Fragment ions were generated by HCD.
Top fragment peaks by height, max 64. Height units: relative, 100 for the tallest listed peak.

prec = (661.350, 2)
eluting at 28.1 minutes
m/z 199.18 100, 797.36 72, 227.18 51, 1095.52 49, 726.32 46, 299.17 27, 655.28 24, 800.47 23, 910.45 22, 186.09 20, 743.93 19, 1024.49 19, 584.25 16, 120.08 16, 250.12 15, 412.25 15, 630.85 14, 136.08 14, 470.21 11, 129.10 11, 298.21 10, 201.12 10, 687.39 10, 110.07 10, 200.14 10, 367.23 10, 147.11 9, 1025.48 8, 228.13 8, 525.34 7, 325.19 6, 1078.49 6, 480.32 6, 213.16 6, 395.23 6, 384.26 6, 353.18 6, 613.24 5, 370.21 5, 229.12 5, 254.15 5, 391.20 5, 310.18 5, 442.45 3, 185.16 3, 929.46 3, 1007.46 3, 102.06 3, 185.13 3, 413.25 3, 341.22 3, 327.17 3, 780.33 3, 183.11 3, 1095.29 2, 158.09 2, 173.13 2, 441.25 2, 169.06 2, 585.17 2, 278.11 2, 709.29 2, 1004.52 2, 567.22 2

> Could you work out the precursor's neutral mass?
Take the m/z, subtract 1.00728, multiply what remains by 2, and you get 1320.685 Da.

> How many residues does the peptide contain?
A total of 12 residues.

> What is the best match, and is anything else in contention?
1. LIANLAAANC(+57.02)YK (99%)

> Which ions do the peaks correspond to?
147.11  y1
310.18  y2
470.21  y3
584.25  y4
655.28  y5
726.32  y6
797.36  y7
910.45  y8
1024.49  y9
1095.52  y10
227.18  b2
298.21  b3
412.25  b4
525.34  b5
129.10  y1-H2O
567.22  y4-NH3
709.29  y6-NH3
780.33  y7-NH3
1007.46  y9-NH3
1078.49  y10-NH3
395.23  b4-NH3
199.18  a2
384.26  a4
158.09  int. AN-CO
185.13  int. IA
186.09  int. AN
200.14  int. NL-CO
228.13  int. NL
299.17  int. IAN
370.21  int. ANLA
136.08  imm. Y

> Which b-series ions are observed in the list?
b2, b3, b4 and b5.

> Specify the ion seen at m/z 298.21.
m/z 298.21, ion b3, the first 3 residues (LIA), charge 1+.